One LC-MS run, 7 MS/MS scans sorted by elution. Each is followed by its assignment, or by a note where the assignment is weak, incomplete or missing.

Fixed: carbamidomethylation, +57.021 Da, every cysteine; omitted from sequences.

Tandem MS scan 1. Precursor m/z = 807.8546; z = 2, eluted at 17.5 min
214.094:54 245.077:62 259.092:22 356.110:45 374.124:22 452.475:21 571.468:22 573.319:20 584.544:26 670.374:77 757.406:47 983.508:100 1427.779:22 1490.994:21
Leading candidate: EEDEEPESPPEK(+72.02)K
Match confidence: weak
Next best: EEDEEPESPPEKK(+72.02), very weak
Measured neutral mass: 1613.695 Da
Explained peaks (best match): 245.077: internal ED; 259.092: b2; 356.110: b3-H2O; 374.124: b3; 573.319: y4; 670.374: y5; 757.406: y6; 983.508: y8

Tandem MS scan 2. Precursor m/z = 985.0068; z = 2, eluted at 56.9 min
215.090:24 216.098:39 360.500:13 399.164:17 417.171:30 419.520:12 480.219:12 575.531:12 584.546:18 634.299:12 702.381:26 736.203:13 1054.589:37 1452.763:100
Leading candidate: NTNSVPETAPAAIPETK(+72.02)R with an M+1 precursor
Match confidence: weak
Measured neutral mass: 1967.999 Da (M+1 peak)
Explained peaks: 216.098: b2; 399.164: b4-H2O; 417.171: b4; 702.381: y5; 1054.589: y9; 1452.763: y13

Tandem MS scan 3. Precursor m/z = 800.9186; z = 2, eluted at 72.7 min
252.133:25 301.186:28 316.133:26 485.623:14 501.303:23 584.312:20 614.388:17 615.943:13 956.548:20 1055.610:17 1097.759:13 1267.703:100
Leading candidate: VSM(+15.99)PDVDLNLK(+72.02)GPK
Match confidence: weak
Measured neutral mass: 1599.823 Da
Explained peaks: 301.186: y3; 316.133: b3-H2O; 501.303: y4; 614.388: y5; 956.548: y8; 1055.610: y9; 1267.703: y11

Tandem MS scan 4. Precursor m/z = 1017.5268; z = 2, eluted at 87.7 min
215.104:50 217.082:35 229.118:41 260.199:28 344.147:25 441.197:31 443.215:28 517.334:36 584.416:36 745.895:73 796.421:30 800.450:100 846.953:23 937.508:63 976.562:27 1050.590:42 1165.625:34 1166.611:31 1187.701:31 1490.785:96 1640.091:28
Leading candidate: VDIDTPDIDIHGPEGK(+72.02)LK
Match confidence: moderate
Measured neutral mass: 2033.039 Da
Explained peaks: 215.104: b2; 217.082: internal DT; 229.118: internal DI; 260.199: y2; 344.147: internal DID; 441.197: internal PDID; 443.215: b4; 517.334: y4; 745.895: y13^2; 796.421: y14^2; 800.450: y7; 937.508: y8; 1050.590: y9; 1165.625: y10; 1490.785: y13

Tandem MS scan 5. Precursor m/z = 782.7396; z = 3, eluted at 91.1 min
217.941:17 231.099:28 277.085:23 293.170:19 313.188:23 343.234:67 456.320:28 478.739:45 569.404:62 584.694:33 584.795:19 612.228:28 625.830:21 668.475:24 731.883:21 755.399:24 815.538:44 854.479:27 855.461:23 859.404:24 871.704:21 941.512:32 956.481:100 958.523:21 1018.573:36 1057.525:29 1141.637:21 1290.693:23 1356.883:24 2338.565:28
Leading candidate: RPSVDSLVSK(+72.02)FTPPAESGSPSK with an M+1 precursor
Match confidence: weak
Measured neutral mass: 2345.197 Da (M+1 peak)
Explained peaks: 313.188: y3-H2O; 478.739: y10^2; 755.399: b7; 854.479: b8; 859.404: y9; 941.512: b9; 956.481: y10; 1057.525: y11; 1141.637: b10

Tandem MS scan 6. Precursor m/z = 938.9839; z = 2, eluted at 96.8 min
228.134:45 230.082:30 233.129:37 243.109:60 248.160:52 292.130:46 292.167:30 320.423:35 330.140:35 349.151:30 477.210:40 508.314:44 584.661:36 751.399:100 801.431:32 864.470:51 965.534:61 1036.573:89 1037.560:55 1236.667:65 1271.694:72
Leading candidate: FSNQYK(+72.02)ATIGADFLTK with an M+1 precursor
Match confidence: strong
Elemental formula: C86H130N20O27
Theoretical neutral mass: 1874.9414 Da
Measured neutral mass: 1875.953 Da (M+1 peak)
Stretches of unproven order: F1-N3, T8-I9, G10-D12, F13-L14, T15-K16
Explained peaks: 243.109: internal NQ; 248.160: y2; 292.130: internal QY; 330.140: internal SNQ; 349.151: b3; 477.210: b4; 508.314: y4; 751.399: y7; 965.534: y9; 1036.573: y10; 1236.667: y11

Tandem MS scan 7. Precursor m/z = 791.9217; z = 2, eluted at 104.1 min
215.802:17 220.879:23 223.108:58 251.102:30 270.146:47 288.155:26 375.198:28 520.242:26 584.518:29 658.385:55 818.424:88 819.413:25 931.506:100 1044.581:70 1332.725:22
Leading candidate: SYSK(+72.02)LLCGLLAER with an M+1 precursor
Match confidence: strong
Elemental formula: C69H116N18O22S
Theoretical neutral mass: 1580.8232 Da
Measured neutral mass: 1581.829 Da (M+1 peak)
Stretches of unproven order: S1-Y2, S3-K4, G8-L10, A11-R13
Explained peaks: 223.108: a2; 251.102: b2; 270.146: internal SK(+72.02)-H2O; 288.155: internal SK(+72.02); 375.198: y3; 520.242: b4-H2O; 658.385: y6; 818.424: y7; 931.506: y8; 1044.581: y9

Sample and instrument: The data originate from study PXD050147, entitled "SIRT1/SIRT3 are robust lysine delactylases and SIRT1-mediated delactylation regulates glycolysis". The sample derives from Homo sapiens. Recorded for this sample: strain: HepG2; material: cells; health: hepatoblastoma; genotype: SIRT1 knockout; extract: lysine lactylation peptide enrichment (pan anti-Kla). Proteins were digested with trypsin. The mass spectrometer used was Q Exactive HF, with HCD as the fragmentation method.